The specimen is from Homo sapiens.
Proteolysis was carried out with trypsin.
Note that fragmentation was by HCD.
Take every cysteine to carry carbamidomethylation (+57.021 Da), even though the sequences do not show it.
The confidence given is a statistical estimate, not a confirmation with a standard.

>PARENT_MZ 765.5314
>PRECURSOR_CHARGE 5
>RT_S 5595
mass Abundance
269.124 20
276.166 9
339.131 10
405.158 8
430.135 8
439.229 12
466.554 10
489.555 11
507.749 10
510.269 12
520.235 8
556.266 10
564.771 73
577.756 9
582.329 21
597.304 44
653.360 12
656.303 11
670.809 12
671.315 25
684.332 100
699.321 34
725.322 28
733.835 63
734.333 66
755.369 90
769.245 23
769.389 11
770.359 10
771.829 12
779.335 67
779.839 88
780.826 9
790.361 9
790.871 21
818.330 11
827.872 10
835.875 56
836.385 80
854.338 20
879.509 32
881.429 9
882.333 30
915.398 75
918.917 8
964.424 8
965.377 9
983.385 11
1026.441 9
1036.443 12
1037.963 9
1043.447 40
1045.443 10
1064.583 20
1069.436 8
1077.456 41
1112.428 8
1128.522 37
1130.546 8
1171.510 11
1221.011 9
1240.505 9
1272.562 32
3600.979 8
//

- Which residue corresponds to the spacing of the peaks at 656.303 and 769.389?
  Between the peaks lies a gap of 113.086, matching leucine or isoleucine (L/I), for which the residue mass is 113.084.

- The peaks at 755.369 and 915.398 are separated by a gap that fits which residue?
  The two peaks differ by 160.029; this matches cysteine (C) with carbamidomethylation, residue mass 160.031.

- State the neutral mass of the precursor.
  3822.621 Da, calculated as (m/z − 1.00728) × 5.

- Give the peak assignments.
  - y2 +TR, 276.166
- y3 +Y, 439.229
- y4 +A, 510.269
- y5 +S, 597.304
- y6 +S, 684.332
- y7 +A, 755.369
- y8 +C, 915.398
- y9 +Q, 1043.447
- y10 +Q, 1171.510
- y11 +T, 1272.562
- y18^2+, 1077.456
- b5, 656.303
- b6 +L, 769.389
- b9^2+ +SAS, 507.749
- b10 +N, 1128.522
- b10^2+, 564.771
- b12^2+ +PD, 670.809
- b13^2+ +G, 699.321
- b13^3+, 466.554
- b14^2+ +C, 779.335
- b15^2+ +L, 835.875
- b17^2+ +PC, 964.424
- b18^2+ +F, 1037.963
- y9-NH3, 1026.441
- y18-CH4SO^2+, 1045.443
- int(PCF), 405.158
- int(PCFCM(ox)G), 769.245
- b14^2+ isotope, 779.839

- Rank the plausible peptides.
  PHHFHLSASNPDGCLPCFCM(ox)GITQQCASSAYTR (confidence 99%)

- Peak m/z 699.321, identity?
  m/z: 699.321 | Ion: b13^2+ | Description: the first 13 residues (PHHFHLSASNPDG), charge 2+